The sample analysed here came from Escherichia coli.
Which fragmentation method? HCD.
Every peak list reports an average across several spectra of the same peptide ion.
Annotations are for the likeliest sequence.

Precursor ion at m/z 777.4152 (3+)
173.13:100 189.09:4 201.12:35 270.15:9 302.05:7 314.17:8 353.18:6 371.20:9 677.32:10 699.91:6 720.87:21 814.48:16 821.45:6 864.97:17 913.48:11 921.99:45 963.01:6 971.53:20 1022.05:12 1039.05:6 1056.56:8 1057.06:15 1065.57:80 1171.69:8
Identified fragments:
173.13,a2
1065.57,y19 2+
921.99,y16 2+
201.12,b2
971.53,y17 2+
864.97,y15 2+
814.48,y7
1057.06,y19-NH3 2+
1022.05,y18 2+
913.48,y16-NH3 2+
270.15,b3-H2O
371.20,b4-H2O
1171.69,y10
1056.56,y19-H2O 2+
963.01,y17-NH3 2+
821.45,y14 2+
699.91,y12 2+
189.09,internal ST
Candidate peptides:
- TVSTVNSQDQVTQKPLRDSVK [0.90]
Modified residues: none | Chemical formula: C97H168N30O36 | Explained intensity: 88% | Cleavages seen: 9 of 20 | Taxon: Escherichia coli | Order not fixed by the main ion series: T1-V2, Q8-D9, Q10-V11, T12-K14, P15-K21